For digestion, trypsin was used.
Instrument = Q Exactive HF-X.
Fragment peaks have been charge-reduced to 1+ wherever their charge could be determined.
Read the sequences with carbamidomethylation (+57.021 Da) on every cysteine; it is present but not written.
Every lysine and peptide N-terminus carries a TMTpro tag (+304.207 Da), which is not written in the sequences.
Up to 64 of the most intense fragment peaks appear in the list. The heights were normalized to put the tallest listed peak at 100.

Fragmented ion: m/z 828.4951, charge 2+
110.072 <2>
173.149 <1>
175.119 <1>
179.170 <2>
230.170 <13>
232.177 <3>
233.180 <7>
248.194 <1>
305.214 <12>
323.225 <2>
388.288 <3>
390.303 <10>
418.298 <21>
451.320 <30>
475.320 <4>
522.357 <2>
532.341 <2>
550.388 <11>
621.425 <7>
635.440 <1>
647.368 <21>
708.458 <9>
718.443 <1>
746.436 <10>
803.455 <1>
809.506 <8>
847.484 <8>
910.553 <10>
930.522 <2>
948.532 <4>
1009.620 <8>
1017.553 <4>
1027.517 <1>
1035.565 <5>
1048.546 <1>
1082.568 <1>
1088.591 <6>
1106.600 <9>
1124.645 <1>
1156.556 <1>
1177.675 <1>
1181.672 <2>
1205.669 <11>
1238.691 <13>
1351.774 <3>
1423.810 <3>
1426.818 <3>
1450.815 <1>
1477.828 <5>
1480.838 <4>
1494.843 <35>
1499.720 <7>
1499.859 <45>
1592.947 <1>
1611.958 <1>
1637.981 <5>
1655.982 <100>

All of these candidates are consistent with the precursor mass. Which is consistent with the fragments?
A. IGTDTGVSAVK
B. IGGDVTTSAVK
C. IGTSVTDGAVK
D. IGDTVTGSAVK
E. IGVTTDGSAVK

(B)

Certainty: 99%
Ion assignments:
ion	m/z
y1	451.320
y2	550.388
y3	621.425
y4	708.458
y5	809.506
y6	910.553
y7	1009.620
y8	1124.645
y9	1181.672
y10	1238.691
b1	418.298
b2	475.320
b3	532.341
b4	647.368
b5	746.436
b6	847.484
b7	948.532
b8	1035.565
b9	1106.600
b10	1205.669
b7-H2O	930.522
b8-H2O	1017.553
b9-H2O	1088.591
a1	390.303
a5	718.443
a10	1177.675
precursor	1655.982
tag ion	305.214